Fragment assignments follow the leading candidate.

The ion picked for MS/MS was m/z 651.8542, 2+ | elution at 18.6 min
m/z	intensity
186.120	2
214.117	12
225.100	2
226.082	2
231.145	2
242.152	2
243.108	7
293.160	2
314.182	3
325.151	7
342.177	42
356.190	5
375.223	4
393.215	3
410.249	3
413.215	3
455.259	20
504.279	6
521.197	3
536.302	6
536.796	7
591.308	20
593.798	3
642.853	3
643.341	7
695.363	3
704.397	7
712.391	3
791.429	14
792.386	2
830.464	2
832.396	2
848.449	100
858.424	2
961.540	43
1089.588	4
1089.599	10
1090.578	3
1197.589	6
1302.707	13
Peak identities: 504.279: y4; 591.308: y5 +S; 704.397: y6 +L; 791.429: y7 +S; 848.449: y8 +G; 961.540: y9 +I; 1089.588: y10 +Q; 214.117: b2 +VN; 342.177: b3 +Q; 455.259: b4 +I; 712.391: b7 +GSL; 536.302: y10-H2O^2; 536.796: y10-NH3^2; 593.798: y11-NH3^2; 325.151: b3-NH3; 695.363: b7-NH3; 186.120: a2; 314.182: a3; 642.853: precursor-H2O^2; 643.341: precursor-NH3^2; 1302.707: precursor; 242.152: internal QI; 243.108: internal NQ; 413.215: internal NQIG
Assignment: VNQIGSLSESIR
How sure: high
Competing matches: n/a
PTMs: none
Calculated mass: 1301.6939 Da
Share of listed intensity explained: 86%
Bonds covered: 7 of 11
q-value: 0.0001
Neutral mass: 1301.694 Da
Residues the ladder does not order: V1-N2, E9-R12

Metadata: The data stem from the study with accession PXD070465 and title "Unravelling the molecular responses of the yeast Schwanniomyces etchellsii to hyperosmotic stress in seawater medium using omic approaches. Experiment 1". Sample details: organism: Schwanniomyces etchellsii; strain: CECT 11406; material: yeast cells. The protease here was trypsin. Run on TripleTOF 6600+.